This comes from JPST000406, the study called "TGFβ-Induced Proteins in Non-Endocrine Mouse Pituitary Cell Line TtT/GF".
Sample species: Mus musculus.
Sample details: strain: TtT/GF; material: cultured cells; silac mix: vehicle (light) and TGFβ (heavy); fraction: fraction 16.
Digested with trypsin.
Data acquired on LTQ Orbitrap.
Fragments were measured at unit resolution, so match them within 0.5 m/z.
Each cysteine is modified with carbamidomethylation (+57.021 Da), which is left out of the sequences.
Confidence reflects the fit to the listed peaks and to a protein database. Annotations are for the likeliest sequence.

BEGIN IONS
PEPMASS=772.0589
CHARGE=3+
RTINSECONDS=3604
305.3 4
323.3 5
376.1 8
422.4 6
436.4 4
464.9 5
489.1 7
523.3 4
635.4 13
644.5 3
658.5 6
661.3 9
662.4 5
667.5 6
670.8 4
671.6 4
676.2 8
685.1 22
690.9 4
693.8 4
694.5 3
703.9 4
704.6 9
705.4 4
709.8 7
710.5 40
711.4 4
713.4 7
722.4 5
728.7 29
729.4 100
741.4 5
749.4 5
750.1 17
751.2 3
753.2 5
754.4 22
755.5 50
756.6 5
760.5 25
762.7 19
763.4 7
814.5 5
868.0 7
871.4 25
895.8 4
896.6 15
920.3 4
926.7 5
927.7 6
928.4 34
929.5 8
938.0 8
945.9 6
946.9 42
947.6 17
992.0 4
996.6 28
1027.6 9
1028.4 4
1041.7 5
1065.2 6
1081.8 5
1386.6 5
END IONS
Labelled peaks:
| m/z | ion |
|---|---|
| 323.3 | b3 |
| 422.4 | b4 |
| 464.9 | y10²⁺ |
| 523.3 | b5 |
| 635.4 | b12-H2O²⁺ |
| 661.3 | y7 |
| 685.1 | b13-H2O²⁺ |
| 710.5 | y21³⁺ |
| 722.4 | b14²⁺ |
| 868.0 | y17²⁺ |
| 871.4 | y9 |
| 896.6 | y18²⁺ |
| 920.3 | b18²⁺ |
| 928.4 | y10 |
| 929.5 | y10 iso1 |
| 938.0 | y19-H2O²⁺ |
| 946.9 | y19²⁺ |
| 996.6 | y20²⁺ |
| 1027.6 | y11 |
| 1028.4 | y11 iso1 |
| 1065.2 | y21²⁺ |
| 1386.6 | b13 |
Candidate sequences:
1. GQHVTGSPFQFTVGPLGEGGAHK[Label:13C(6)] 99%
Chemical formula: C97[13C]6H154N30O31 | Monoisotopic mass: 2313.1598 Da | Intensity explained: 40% | Bonds covered: 10 of 22 | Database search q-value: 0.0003 | Protein: Filamin-B (Flnb, Q80X90) | Residues: 2173-2195 | Species: Mus musculus | Order not shown by the fragments: G1-Q2, S7-T12, P15-L16, G17-E18, G19-K23